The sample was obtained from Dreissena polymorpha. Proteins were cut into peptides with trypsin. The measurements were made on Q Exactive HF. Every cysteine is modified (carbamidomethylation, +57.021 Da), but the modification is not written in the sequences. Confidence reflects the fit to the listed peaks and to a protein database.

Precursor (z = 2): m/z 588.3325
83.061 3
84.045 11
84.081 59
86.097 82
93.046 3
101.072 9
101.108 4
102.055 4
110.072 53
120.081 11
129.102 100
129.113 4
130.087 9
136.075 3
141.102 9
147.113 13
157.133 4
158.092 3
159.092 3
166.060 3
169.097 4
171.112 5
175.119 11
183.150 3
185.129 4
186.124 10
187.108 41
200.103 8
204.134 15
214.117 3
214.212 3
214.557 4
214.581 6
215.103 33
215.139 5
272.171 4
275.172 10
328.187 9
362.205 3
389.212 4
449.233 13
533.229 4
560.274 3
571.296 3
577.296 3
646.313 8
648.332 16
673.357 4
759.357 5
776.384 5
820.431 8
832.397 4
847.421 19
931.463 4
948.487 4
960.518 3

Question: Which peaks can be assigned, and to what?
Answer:
147.113 → y1
204.134 → y2
275.172 → y3
389.212 → y4
673.357 → y7
820.431 → y8
948.487 → y9
129.102 → y1-18
130.087 → y1-17
186.124 → y2-18
187.108 → y2-17
931.463 → y9-17
101.108 → a1
84.045 → Imm-Q-17
84.081 → Imm-K-17
86.097 → Imm-L/I
101.072 → Imm-Q
120.081 → Imm-F

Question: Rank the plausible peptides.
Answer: KVQFGNINAGK (99%)
Likely interfering peptide: DVIAQAQSGTGK (2+, m/z 587.81): b2 215.103, b3 328.187, y4 362.205, y5 449.233, y6 577.296, y7 648.332, y8 776.384, y9 847.421